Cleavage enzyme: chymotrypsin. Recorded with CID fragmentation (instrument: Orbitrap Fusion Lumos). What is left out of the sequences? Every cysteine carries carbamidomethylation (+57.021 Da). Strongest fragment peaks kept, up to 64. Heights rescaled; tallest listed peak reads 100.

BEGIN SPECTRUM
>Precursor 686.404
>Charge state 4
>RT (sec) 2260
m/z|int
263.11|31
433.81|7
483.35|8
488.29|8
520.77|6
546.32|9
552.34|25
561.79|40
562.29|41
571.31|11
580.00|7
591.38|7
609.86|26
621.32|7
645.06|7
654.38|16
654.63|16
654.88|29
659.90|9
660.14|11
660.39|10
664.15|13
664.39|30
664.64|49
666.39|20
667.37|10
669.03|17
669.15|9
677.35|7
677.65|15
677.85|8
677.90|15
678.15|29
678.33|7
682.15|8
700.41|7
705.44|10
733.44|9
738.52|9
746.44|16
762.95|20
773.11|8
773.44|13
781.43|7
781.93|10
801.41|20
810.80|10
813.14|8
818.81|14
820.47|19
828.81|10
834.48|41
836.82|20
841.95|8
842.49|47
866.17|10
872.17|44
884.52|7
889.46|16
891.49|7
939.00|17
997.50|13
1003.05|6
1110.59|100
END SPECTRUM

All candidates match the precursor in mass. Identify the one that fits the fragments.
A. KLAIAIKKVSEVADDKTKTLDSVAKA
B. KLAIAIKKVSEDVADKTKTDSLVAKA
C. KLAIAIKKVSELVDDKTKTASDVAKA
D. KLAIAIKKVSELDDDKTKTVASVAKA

KLAIAIKKVSELDDDKTKTVASVAKA, choice D.

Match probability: 99%
Fragment matches: 433.81 [b8++] | 483.35 [b9++] | 488.29 [y10++] | 546.32 [y6+] | 552.34 [y11++] | 591.38 [b11++] | 609.86 [y12++] | 654.38 [y25++++] | 654.63 [y25++++ isotope] | 654.88 [y25++++ 2nd isotope] | 666.39 [b18+++] | 667.37 [y13++] | 669.03 [y19+++] | 682.15 [p-NH3++++] | 705.44 [b13++] | 738.52 [b7+] | 746.44 [y8+] | 762.95 [b14++] | 773.11 [y22+++] | 773.44 [y22+++ isotope] | 781.43 [y15++] | 781.93 [y15++ isotope] | 810.80 [y23+++] | 818.81 [b23+++] | 820.47 [b15++] | 834.48 [y24+++] | 842.49 [b24+++] | 872.17 [y25+++] | 884.52 [b16++] | 889.46 [y17++] | 939.00 [y18++] | 1003.05 [y19++]